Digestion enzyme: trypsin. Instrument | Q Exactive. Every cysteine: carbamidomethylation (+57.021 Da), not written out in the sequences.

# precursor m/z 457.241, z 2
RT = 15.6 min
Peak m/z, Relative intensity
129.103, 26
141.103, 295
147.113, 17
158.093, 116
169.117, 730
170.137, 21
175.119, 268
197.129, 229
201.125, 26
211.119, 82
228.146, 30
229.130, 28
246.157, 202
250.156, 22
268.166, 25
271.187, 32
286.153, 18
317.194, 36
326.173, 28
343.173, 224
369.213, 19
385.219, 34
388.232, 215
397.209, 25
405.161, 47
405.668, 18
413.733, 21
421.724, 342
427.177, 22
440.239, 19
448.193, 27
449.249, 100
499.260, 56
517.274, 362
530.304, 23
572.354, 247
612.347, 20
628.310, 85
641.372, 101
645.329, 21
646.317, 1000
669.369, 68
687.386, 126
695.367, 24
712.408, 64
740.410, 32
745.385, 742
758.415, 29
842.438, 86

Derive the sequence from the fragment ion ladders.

The precursor, m/z 457.241 with charge state 2+, has neutral mass 912.467 Da.

With water plus a proton (19.018) as the starting point, the y ladder from the C-terminus reads:
y1 175.119: +156.101 = R
y2 246.157: +71.038 = A
y3 317.194: +71.037 = A
y4 388.232: +71.038 = A
y5 517.274: +129.042 = E
y6 646.317: +129.043 = E
y7 745.385: +99.068 = V
y8 842.438: +97.053 = P
The last y ion falls 71.04 short of MH+, which corresponds to A

b series, reading in from the N-terminus, initial value a proton (1.007):
b 268.166: +267.159 = an unassigned stretch
b 397.209: +129.043 = E

Answer: the peptide is APVEEAAAR, with calculated mass 912.466 Da.

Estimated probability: 0.99
Annotation: a2 (141.103), y1-NH3 (158.093), y1 (175.119), int PV (197.129), y2-H2O (228.146), y2-NH3 (229.130), y2 (246.157), b3-H2O (250.156), b3 (268.166), y3 (317.194), int PVE (326.173), a4 (369.213), y4 (388.232), b4 (397.209), y8²⁺ (421.724), y5-H2O (499.260), y5 (517.274), y6-H2O (628.310), y6 (646.317), y7 (745.385), y8 (842.438)
Probable second peptide in the scan: RIDNQLR [z=2] - b3 (385.219), y4 (530.304), y5 (645.329), b6 (740.410), y6 (758.415)